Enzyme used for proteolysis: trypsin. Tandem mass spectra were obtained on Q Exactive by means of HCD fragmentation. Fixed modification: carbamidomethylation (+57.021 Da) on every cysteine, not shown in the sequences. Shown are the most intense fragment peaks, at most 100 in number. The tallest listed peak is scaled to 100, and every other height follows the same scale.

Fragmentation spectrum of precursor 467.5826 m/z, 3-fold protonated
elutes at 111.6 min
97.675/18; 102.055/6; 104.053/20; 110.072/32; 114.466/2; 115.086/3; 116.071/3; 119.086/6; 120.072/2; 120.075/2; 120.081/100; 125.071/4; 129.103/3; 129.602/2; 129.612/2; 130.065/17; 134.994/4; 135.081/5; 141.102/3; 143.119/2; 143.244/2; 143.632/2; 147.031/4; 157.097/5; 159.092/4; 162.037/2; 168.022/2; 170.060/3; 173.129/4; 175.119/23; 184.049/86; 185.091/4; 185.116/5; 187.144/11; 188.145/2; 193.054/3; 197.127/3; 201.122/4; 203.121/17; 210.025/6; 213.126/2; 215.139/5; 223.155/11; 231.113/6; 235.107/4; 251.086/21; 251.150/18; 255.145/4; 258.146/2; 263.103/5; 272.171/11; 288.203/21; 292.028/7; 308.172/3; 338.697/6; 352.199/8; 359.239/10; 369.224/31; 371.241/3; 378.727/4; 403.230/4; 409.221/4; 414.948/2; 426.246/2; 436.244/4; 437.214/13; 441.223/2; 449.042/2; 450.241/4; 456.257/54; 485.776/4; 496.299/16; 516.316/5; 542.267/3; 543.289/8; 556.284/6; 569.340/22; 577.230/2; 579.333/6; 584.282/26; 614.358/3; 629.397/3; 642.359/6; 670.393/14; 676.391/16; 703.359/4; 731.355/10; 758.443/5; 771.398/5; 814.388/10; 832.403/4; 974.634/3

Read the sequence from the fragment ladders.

The 3+ precursor at m/z 467.5826 corresponds to a neutral mass of 1399.726 Da.

Starting from water plus a proton (19.018), the y series reads from the C-terminus:
y1 175.119: +156.101 = R
y2 272.171: +97.052 = P
y3 369.224: +97.053 = P
y4 456.257: +87.033 = S
y5 569.340: +113.083 = L/I
y6 670.393: +101.053 = T
Delta (MH+ - last y): 730.34 = a gap that this step does not resolve

With a proton (1.007) as the starting point, the b ladder from the N-terminus reads:
b2 251.150: +250.143 = a gap that could be H + L/I
b3 308.172: +57.022 = G
b4 437.214: +129.042 = E
b5 584.282: +147.068 = F
b6 731.355: +147.073 = F
b7 832.403: +101.048 = T

What the steps support is <gap 250.143>GEFFTLSPPR; they leave the rest open. L is written for L/I.

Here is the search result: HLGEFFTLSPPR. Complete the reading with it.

250.143 Da is HL, whose residues add up to 250.143.
Peptide mass: 1399.725 Da (calculated).

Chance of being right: 99%
Marked peaks: y(1) +R = 175.119 | y(2) +P = 272.171 | y(3) +P = 369.224 | y(3)(2+) = 185.116 | y(4) +S = 456.257 | y(5) +L = 569.340 | y(6) +T = 670.393 | b(2) +HL = 251.150 | b(3) +G = 308.172 | b(4) +E = 437.214 | b(5) +F = 584.282 | b(6) +F = 731.355 | b(7) +T = 832.403 | y(2)-17 = 255.145 | y(3)-17 = 352.199 | b(7)-18 = 814.388 | b(10)-18(2+) = 556.284 | a(2) = 223.155 | a(4) = 409.221 | a(6) = 703.359 | internal-SP-28 = 157.097 | internal-LS-28 = 173.129 | internal-SP = 185.091 | internal-TL-28 = 187.144 | internal-TL-18 = 197.127 | internal-LS = 201.122 | internal-TL = 215.139 | E immonium = 102.055 | H immonium = 110.072 | F immonium = 120.081 | internal-TL-28 iso1 = 188.145